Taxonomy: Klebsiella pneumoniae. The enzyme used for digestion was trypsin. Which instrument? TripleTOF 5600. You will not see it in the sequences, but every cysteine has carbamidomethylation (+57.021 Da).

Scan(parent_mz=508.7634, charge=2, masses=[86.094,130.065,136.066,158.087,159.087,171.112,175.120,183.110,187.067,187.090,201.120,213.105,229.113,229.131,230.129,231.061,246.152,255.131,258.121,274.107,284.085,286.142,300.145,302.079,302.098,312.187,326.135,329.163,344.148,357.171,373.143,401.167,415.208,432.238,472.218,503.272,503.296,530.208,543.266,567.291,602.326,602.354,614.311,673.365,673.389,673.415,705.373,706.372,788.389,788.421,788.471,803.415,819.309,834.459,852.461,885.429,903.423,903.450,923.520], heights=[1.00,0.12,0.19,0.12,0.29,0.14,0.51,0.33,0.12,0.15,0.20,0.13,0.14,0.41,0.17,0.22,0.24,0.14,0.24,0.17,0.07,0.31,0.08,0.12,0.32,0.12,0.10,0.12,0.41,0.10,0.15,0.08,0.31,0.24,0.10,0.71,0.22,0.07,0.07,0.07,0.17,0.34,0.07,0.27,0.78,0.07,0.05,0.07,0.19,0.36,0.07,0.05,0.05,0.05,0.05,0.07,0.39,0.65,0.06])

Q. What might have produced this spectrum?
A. IDDAVAWAR
Est. probability: 99%

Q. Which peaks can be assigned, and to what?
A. 86.094 = immonium L/I, 673.389 = y6, 503.272 = y4, 175.120 = y1, 229.131 = y2-NH3, 344.148 = b3, 903.423 = y8, 302.098 = internal-DDA, 286.142 = internal-DAV, 415.208 = y3-NH3, 246.152 = y2, 432.238 = y3, 231.061 = internal-DD, 201.120 = a2, 788.389 = y7, 171.112 = internal-AV, 329.163 = internal-AWA, 326.135 = b3-H2O, 401.167 = internal-DDAV, 885.429 = y8-H2O